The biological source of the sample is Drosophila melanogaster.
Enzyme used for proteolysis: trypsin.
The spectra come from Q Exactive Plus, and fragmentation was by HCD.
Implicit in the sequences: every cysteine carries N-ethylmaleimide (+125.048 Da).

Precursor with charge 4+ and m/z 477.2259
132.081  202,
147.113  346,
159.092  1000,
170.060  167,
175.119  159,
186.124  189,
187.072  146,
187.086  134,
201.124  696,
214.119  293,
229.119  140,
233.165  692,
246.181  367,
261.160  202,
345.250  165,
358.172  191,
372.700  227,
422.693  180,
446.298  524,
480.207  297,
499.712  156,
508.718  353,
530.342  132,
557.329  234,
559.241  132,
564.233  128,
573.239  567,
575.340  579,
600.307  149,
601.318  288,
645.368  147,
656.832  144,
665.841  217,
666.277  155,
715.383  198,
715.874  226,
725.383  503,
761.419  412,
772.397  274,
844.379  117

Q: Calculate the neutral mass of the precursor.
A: 1904.874 Da, found by subtracting 1.00728 from the m/z and multiplying the difference by 4.

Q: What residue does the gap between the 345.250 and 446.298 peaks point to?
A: Gap of 101.048 observed, consistent with residue mass 101.048 for threonine (T).

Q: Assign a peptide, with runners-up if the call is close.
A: KRAEDDEDGEWETVVK - 99%

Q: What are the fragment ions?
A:
147.113,y1
159.092,imm W
187.072,int(GE)
201.124,int(TV)
246.181,y2
345.250,y3
358.172,b6²⁺
372.700,y6-NH3²⁺
422.693,b7²⁺
446.298,y4
480.207,b8²⁺
499.712,b9-H2O²⁺
508.718,b9²⁺
557.329,y5-H2O
564.233,b10-H2O²⁺
573.239,b10²⁺
575.340,y5
600.307,b5
666.277,b11²⁺
761.419,y6
844.379,b7